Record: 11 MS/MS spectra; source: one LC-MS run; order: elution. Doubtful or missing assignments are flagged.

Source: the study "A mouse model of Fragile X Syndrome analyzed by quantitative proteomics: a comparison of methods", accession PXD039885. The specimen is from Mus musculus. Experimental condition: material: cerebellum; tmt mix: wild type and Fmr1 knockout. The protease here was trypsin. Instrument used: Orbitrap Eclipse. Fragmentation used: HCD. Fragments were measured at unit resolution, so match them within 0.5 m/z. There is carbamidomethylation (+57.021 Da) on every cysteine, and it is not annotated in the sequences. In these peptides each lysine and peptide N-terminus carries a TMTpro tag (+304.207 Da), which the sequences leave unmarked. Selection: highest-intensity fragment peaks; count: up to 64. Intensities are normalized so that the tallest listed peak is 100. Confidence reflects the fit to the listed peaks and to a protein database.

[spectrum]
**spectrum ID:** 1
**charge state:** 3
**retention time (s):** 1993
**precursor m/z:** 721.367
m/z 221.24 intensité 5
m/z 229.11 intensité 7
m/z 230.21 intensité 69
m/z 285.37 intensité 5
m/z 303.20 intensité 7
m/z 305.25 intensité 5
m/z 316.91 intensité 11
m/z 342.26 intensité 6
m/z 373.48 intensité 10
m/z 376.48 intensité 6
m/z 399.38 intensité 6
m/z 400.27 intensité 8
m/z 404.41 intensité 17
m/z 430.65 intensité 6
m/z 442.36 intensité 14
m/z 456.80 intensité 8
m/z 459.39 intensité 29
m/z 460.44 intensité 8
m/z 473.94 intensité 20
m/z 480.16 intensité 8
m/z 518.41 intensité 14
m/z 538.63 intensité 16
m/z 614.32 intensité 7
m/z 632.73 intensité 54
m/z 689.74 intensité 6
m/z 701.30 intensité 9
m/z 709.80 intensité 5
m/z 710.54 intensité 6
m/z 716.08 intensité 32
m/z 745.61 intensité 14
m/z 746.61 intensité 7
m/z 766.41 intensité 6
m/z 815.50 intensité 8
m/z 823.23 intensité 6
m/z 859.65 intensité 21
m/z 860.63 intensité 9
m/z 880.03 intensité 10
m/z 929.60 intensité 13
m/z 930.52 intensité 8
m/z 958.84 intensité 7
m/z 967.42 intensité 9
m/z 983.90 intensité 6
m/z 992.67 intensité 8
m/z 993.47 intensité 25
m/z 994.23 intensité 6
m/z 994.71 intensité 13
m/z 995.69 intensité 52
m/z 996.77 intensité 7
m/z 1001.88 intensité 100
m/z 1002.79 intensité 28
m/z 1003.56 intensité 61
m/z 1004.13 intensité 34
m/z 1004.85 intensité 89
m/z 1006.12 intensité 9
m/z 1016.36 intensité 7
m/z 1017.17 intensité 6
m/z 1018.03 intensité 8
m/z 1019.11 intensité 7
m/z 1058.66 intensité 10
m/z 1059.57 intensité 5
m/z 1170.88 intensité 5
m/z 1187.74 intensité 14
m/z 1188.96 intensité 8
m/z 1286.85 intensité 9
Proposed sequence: VNNLNVEENNSGDQRR
Est. probability: 0.99
Calculated mass: 2161.0797 Da
Protein: Melanoma-associated antigen D1 (Maged1, Q9QYH6)
Peak annotations:
y3^2 230.21
b4^2 373.48
a1 376.48
b1 404.41
y3-NH3 442.36
y3 459.39
y3 isotope 460.44
y8^2 473.94
b2 518.41
y9^2 538.63
b4 745.61
b4 isotope 746.61
y7-NH3 815.50
y14^2 823.23
b5 859.65
b5 isotope 860.63
y15^2 880.03

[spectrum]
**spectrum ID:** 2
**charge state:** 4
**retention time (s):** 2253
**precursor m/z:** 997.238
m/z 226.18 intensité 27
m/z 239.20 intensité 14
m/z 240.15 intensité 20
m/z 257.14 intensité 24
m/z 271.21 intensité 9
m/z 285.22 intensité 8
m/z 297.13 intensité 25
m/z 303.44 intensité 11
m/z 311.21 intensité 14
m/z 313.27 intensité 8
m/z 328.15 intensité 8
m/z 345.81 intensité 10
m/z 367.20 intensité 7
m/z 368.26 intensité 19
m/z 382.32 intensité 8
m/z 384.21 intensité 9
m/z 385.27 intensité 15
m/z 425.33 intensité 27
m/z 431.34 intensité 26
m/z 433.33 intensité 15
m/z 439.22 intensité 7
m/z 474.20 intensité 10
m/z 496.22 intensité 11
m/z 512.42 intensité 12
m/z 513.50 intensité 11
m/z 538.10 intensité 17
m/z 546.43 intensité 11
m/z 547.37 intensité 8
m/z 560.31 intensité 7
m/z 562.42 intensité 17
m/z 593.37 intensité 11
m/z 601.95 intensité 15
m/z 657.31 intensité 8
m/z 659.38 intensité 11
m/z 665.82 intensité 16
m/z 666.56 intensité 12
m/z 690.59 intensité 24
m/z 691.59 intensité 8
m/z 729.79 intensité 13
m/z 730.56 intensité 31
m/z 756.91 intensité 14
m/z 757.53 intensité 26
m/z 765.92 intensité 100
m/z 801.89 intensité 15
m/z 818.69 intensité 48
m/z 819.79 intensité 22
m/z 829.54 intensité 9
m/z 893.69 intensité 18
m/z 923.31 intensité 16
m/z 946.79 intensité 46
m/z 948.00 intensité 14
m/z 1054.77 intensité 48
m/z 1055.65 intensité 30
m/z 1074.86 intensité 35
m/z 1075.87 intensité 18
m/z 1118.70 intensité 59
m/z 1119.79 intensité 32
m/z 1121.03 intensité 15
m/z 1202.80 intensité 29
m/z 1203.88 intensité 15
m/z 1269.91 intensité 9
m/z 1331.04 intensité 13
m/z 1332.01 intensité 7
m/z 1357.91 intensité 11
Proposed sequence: QEQQQQQQQAAAVAAASAPQAQSSQPQSM(ox)LDQQR
Est. probability: 0.90
Calculated mass: 3984.9269 Da
Protein: Bromodomain-containing protein 4 (Brd4, Q9ESU6)
Peak annotations:
y2 303.44
y3 431.34
b1 433.33
y4 546.43
b2 562.42
y5 659.38
b3 690.59
b3 isotope 691.59
b4 818.69
b4 isotope 819.79
y7 893.69
y16^2 923.31
b5 946.79
b6 1074.86
b6 isotope 1075.87
y9 1118.70
y9 isotope 1119.79
b7 1202.80
b7 isotope 1203.88
b8 1331.04
b8 isotope 1332.01

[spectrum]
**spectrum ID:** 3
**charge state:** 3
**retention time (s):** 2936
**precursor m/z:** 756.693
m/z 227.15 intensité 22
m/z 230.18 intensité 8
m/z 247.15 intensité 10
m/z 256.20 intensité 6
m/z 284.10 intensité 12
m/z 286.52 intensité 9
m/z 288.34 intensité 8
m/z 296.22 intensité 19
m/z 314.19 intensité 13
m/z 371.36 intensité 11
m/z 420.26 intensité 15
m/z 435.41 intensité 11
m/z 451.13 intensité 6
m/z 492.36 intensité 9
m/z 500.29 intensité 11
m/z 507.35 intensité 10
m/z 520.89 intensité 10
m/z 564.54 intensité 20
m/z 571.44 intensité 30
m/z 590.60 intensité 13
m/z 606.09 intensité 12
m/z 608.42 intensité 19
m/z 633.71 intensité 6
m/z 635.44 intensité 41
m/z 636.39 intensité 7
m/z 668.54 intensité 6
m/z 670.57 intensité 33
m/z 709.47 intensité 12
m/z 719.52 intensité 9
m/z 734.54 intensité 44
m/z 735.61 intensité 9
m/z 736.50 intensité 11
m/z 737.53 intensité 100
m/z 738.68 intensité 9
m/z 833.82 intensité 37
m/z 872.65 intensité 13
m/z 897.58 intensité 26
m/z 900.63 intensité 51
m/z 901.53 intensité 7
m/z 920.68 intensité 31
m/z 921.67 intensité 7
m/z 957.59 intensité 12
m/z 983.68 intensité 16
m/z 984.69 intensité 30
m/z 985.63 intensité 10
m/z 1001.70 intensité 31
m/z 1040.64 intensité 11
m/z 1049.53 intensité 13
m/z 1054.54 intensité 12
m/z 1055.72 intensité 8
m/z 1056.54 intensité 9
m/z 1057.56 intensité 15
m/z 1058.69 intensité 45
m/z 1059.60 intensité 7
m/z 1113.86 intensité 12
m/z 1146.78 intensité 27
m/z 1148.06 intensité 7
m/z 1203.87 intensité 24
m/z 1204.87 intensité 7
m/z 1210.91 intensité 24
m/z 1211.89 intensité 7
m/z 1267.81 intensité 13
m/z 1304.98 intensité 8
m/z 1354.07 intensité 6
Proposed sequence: DSTEYTGPESYVAEM(ox)IR
Est. probability: 0.99
Calculated mass: 2267.0588 Da
Protein: Inositol 1,4,5-trisphosphate-gated calcium channel ITPR1 (Itpr1, P11881)
Peak annotations:
y2 288.34
b1 420.26
y3 435.41
b5^2 451.13
b2 507.35
y4 564.54
y10^2 606.09
b3 608.42
y5 635.44
y5 isotope 636.39
b4-H2O 719.52
y6 734.54
y6 isotope 735.61
b4 737.53
b4 isotope 738.68
y15-H2O^2 or a5 872.65
y7 897.58
b5 900.63
b5 isotope 901.53
b6-H2O 983.68
y8 984.69
y8 isotope 985.63
b6 1001.70
b7-H2O 1040.64
b7 1058.69
b7 isotope 1059.60
y11 1267.81

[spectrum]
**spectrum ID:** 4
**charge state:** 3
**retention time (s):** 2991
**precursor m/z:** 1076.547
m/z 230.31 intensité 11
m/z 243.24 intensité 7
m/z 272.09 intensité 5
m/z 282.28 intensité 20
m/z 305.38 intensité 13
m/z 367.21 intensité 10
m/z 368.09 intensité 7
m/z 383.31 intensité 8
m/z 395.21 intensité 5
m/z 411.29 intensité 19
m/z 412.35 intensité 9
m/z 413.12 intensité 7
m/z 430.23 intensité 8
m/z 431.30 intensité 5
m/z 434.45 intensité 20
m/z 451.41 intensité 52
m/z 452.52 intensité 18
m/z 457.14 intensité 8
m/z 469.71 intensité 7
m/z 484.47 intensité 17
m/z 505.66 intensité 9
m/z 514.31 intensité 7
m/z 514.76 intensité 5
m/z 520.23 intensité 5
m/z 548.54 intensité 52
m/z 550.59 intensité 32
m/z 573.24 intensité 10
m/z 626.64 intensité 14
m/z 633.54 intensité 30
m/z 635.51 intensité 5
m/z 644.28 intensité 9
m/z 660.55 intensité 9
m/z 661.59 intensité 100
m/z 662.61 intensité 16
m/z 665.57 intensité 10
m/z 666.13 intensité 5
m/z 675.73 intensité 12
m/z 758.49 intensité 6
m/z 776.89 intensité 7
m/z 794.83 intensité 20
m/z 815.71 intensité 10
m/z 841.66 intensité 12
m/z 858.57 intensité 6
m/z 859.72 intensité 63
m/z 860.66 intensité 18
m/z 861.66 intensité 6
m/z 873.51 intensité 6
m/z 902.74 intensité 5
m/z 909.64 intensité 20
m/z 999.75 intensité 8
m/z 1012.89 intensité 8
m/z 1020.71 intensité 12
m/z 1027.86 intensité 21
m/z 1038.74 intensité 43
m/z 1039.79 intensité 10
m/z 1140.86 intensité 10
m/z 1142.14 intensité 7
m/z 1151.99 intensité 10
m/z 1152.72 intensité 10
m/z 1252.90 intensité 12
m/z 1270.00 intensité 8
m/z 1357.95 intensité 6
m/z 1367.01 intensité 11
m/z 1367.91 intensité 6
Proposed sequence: ENIPTPALESTESSNTTIEDEDVK
Est. probability: 0.99
Calculated mass: 3226.6226 Da
Protein: Calcium/calmodulin-dependent protein kinase II, delta (Camk2d, F6RWZ9)
Peak annotations:
b1 434.45
y1 451.41
y1 isotope 452.52
b2 548.54
y2 550.59
a3 633.54
b9^2 635.51
b3 661.59
b3 isotope 662.61
y3 665.57
b4 758.49
b5-H2O 841.66
b5 859.72
b5 isotope 860.66
y5 909.64
a7 999.75
y6-H2O 1020.71
b7 1027.86
y6 1038.74
y6 isotope 1039.79
b8 1140.86
y8 1252.90
b9 1270.00

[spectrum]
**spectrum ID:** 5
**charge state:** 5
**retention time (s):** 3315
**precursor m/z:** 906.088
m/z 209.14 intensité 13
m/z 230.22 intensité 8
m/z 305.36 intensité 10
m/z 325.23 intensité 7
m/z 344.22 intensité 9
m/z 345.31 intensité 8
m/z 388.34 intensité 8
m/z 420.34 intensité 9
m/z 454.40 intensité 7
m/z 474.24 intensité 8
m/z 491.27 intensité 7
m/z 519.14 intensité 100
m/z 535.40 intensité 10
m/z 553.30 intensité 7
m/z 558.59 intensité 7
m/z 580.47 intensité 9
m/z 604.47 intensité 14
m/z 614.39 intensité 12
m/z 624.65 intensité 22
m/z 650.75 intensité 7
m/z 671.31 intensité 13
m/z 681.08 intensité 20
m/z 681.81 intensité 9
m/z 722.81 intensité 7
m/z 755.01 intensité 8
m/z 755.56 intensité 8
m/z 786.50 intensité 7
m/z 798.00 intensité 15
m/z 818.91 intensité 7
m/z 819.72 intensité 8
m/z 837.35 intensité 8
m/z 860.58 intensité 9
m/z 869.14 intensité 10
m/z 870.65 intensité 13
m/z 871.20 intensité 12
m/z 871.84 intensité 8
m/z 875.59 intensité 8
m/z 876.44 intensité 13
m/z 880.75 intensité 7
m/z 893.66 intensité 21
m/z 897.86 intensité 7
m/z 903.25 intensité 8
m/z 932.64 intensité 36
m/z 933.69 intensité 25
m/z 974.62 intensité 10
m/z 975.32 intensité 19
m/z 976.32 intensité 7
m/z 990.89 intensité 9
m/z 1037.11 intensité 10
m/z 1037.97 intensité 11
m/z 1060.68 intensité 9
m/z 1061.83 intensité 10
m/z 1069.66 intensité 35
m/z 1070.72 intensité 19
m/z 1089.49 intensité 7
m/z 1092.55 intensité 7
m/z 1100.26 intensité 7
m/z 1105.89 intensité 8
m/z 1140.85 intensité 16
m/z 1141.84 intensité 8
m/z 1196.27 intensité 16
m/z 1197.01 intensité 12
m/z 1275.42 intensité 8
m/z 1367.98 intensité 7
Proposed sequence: DAIKPNLM(ox)QTLEGTPVFVHAGPFANIAHGNSSIIADR
Est. probability: 0.90
Calculated mass: 4525.4037 Da
Protein: C-1-tetrahydrofolate synthase, cytoplasmic (Mthfd1, Q922D8)
Peak annotations:
y3-NH3 344.22
b1 420.34
y4 474.24
b2 491.27
b4^2 519.14
y10^2 535.40
b3 604.47
b6^2 624.65
b7^2 681.08
b9^2 818.91
b10^2 869.14
y17^2 870.65
y8 875.59
y9 932.64
y9 isotope 933.69
y19^2 974.62
y10 1069.66
y10 isotope 1070.72
a5 1105.89
y11 1140.85
y11 isotope 1141.84
y13 1367.98

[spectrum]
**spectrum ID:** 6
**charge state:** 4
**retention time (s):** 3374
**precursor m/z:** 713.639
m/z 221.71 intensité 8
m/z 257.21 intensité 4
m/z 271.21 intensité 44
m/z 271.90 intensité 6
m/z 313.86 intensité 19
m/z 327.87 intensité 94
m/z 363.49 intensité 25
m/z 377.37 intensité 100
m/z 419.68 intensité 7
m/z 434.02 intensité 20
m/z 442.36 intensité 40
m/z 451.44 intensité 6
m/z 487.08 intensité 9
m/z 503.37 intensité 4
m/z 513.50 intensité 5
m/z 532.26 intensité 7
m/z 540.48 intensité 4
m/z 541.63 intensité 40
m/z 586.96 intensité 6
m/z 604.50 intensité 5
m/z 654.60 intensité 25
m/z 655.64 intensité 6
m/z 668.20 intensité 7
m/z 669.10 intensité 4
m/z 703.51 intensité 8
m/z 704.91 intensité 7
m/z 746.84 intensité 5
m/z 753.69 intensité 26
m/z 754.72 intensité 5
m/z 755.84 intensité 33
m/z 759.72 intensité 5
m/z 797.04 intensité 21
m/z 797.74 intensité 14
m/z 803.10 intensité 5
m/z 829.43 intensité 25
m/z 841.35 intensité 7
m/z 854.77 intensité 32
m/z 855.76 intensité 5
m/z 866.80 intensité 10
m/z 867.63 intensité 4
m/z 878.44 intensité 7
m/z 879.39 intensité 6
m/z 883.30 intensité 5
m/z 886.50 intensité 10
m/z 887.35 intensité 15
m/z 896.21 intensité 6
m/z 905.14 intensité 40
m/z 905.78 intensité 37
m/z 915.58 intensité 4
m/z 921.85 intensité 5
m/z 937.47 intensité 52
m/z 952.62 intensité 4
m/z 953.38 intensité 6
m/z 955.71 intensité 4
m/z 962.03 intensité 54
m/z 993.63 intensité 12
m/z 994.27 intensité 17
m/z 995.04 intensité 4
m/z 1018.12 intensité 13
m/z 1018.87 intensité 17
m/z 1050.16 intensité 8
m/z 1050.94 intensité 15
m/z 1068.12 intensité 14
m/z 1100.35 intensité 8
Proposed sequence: HVLVILTDM(ox)SSYAEALREVSAAR
Est. probability: 0.99
Calculated mass: 2850.5234 Da
Peak annotations:
b2^2 271.21
b3^2 327.87
b4^2 377.37
b5^2 434.02
b1 442.36
y8^2 451.44
y9^2 487.08
y5 503.37
a2 513.50
b2 541.63
y11^2 586.96
b3 654.60
b3 isotope 655.64
b4 753.69
b4 isotope 754.72
y14^2 755.84
b5 866.80
b5 isotope 867.63
y16^2 886.50
y9-NH3 955.71
y18^2 993.63
y19^2 1050.16

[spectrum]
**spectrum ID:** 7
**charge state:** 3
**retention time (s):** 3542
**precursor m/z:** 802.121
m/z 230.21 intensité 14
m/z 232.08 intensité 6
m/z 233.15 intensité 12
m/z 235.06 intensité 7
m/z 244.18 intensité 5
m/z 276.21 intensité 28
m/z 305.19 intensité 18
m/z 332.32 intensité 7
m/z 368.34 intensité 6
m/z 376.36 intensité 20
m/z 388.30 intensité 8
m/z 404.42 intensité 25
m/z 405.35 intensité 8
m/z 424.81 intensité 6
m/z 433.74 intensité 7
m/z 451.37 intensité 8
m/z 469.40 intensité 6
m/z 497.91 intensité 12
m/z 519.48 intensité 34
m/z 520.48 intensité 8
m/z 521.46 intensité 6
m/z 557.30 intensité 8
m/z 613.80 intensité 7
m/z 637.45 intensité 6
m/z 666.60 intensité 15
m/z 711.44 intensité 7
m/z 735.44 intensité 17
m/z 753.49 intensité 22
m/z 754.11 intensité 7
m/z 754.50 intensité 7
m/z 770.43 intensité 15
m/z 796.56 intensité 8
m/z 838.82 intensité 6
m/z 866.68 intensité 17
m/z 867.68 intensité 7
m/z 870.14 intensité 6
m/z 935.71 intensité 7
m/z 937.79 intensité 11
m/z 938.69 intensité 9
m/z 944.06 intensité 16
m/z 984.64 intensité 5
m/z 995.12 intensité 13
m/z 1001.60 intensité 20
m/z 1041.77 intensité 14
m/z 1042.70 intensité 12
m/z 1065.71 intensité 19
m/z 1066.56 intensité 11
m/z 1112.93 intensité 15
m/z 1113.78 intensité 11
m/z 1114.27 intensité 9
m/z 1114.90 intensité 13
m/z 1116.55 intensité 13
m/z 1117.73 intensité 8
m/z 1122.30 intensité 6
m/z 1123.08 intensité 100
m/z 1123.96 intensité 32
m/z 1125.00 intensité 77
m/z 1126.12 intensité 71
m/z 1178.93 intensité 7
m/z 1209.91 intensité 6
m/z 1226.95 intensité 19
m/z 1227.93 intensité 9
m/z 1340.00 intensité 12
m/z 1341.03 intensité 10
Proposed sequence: VDFSLAGALNAGFKETR
Est. probability: 0.99
Calculated mass: 2403.3407 Da
Protein: Glial fibrillary acidic protein (Gfap, P03995)
Peak annotations:
y2 276.21
a1 376.36
y3-NH3 388.30
b1 404.42
b2 519.48
b2 isotope 520.48
b3 666.60
b4-H2O 735.44
b4 753.49
y12^2 770.43
precursor-H2O^3 796.56
b5 866.68
b5 isotope 867.68
y14^2 870.14
b6 937.79
y5 984.64
y6 1041.77
y6 isotope 1042.70
b8 1065.71
b8 isotope 1066.56
y7 1112.93
y7 isotope 1113.78
b9 1178.93
y8-NH3 1209.91
y8 1226.95
y8 isotope 1227.93
y9 1340.00
y9 isotope 1341.03

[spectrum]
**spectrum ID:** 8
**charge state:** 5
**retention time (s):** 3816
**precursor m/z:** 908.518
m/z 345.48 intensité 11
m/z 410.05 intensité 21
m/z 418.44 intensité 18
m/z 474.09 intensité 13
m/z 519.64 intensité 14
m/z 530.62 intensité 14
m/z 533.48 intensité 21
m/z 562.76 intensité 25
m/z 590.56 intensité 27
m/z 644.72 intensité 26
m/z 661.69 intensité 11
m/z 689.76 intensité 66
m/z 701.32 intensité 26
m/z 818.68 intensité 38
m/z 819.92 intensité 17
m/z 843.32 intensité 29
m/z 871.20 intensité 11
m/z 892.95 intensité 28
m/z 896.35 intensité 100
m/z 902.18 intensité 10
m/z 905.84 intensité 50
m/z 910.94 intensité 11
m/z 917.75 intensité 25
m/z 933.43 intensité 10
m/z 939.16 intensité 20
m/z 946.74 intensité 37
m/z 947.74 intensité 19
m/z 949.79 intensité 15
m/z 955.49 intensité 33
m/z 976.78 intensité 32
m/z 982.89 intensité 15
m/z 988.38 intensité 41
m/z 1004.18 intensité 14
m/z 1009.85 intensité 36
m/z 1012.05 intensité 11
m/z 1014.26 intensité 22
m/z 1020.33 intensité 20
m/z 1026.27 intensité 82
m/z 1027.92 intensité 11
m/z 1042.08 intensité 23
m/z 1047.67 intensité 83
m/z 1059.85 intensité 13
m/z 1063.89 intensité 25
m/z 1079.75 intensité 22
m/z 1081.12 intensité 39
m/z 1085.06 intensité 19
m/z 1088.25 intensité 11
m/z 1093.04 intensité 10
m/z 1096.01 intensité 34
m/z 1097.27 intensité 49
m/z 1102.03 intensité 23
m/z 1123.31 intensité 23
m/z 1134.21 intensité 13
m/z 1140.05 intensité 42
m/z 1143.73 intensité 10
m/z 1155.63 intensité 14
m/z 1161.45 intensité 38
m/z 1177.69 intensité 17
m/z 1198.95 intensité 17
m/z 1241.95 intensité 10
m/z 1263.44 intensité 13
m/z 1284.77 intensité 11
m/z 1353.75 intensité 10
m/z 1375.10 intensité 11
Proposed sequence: IDGVEQLNNILVIGM(ox)TNRPDLIDEALLRPGRLEVK
Est. probability: 0.90
Calculated mass: 4537.5551 Da
Protein: Vesicle-fusing ATPase (Nsf, P46460)
Peak annotations:
b1 418.44
b2 533.48
b3 590.56
y3-H2O or a4 661.69
b4 689.76
b5 818.68
y12^2 843.32
b6 946.74
b6 isotope 947.74
b7 1059.85
y26^3 or y7-H2O 1085.06
y8-NH3 1241.95

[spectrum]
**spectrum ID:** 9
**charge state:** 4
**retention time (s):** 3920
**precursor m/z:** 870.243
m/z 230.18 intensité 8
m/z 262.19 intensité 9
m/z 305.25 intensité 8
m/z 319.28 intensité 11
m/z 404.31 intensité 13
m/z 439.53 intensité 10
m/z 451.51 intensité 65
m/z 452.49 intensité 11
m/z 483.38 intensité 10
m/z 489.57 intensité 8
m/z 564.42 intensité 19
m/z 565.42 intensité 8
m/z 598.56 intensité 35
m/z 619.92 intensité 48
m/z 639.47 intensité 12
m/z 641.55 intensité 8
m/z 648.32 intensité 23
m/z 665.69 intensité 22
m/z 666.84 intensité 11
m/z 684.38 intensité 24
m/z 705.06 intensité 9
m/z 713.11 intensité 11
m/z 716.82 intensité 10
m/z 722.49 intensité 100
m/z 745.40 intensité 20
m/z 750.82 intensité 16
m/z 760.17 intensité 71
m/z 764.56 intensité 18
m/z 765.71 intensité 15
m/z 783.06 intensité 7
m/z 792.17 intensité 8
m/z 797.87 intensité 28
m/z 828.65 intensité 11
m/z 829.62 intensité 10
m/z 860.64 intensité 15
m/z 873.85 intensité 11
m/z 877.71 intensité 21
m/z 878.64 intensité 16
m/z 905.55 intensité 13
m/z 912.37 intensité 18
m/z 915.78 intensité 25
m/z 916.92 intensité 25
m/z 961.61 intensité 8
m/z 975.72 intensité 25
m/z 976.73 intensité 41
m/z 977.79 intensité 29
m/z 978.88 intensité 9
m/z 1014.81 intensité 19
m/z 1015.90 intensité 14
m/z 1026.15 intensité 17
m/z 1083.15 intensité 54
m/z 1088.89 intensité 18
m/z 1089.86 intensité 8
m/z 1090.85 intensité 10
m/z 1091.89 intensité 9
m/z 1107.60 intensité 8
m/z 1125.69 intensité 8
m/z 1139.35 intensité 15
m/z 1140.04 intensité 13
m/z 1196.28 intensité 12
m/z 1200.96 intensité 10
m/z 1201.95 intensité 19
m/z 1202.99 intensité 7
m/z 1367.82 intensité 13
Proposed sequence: IKDAFERNPELQNLLLDDFFK
Est. probability: 0.99
Calculated mass: 3476.9489 Da
Protein: 6-phosphogluconate dehydrogenase, decarboxylating (Pgd, Q9DCD0)
Peak annotations:
y1 451.51
y1 isotope 452.49
y2 598.56
b12^3 684.38
b13^3 722.49
y3 745.40
b14^3 760.17
b8-H2O^2 783.06
b15^3 797.87
y4 860.64
b17^3 873.85
b11^2 961.61
y5 975.72
y6 1088.89
y6 isotope 1089.86
b14^2 or y16-H2O^2 1139.35
y7 1201.95
y7 isotope 1202.99

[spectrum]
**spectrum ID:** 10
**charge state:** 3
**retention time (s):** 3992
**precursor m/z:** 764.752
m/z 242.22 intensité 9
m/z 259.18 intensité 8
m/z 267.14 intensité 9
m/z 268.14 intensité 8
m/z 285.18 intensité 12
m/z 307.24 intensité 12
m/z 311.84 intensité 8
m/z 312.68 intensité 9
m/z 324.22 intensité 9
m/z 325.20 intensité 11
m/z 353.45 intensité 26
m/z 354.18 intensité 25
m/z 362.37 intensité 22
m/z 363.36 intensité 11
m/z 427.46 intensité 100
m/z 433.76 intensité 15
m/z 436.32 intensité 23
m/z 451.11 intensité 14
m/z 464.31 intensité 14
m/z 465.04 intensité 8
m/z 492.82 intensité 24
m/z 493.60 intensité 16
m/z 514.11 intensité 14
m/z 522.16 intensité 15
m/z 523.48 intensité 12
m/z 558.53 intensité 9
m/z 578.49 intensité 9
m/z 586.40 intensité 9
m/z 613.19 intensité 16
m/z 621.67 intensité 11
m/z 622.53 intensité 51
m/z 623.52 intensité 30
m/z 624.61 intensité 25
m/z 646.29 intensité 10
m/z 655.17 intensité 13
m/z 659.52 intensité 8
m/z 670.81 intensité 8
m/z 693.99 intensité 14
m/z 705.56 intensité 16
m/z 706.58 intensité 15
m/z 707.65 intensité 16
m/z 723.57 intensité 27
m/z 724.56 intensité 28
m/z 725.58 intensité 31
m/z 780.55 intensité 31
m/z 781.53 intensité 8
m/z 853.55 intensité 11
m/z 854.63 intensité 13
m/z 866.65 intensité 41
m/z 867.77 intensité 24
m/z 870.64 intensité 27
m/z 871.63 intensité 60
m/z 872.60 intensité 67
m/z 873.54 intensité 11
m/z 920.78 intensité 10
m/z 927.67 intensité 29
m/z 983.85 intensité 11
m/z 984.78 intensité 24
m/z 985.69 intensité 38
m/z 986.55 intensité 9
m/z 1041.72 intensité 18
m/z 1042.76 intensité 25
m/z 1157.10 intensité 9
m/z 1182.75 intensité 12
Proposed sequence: no peptide assigned

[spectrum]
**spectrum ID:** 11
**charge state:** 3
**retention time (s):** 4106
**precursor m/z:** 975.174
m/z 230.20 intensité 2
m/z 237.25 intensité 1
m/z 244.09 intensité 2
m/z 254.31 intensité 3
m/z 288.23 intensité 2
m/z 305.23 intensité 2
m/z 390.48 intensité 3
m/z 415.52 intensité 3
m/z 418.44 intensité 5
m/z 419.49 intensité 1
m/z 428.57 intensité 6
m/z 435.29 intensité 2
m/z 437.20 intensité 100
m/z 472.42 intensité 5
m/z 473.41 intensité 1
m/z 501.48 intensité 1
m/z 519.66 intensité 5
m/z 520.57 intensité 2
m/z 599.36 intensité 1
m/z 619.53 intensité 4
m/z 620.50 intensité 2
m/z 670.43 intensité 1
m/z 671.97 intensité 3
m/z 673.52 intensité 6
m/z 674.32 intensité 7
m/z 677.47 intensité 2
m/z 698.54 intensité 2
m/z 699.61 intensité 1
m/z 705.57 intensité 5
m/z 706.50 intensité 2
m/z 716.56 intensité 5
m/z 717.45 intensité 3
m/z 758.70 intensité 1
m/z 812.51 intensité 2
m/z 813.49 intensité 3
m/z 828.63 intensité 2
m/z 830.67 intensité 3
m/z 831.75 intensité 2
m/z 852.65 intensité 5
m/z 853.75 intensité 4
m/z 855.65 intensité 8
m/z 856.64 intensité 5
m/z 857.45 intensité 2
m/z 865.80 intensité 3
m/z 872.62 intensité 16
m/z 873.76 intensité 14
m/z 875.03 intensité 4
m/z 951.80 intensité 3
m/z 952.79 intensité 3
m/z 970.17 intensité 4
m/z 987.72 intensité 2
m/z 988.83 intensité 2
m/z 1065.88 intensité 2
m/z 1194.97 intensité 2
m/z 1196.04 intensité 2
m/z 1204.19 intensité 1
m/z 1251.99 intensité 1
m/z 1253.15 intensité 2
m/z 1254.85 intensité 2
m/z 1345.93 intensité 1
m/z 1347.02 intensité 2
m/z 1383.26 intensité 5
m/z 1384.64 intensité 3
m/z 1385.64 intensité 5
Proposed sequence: LTWFVNEGLVDGWDDPRFPTVR
Est. probability: 0.99
Calculated mass: 2922.4989 Da
Protein: Bifunctional glutamate/proline--tRNA ligase (Eprs1, Q8CGC7)
Peak annotations:
a1 390.48
b1 418.44
b1 isotope 419.49
y7^2 437.20
y4 472.42
y4 isotope 473.41
y5 619.53
y11^2 673.52
b3 705.57
b3 isotope 706.50
b4 852.65
y7-NH3 855.65
y15^2 865.80
y7 872.62
b5 951.80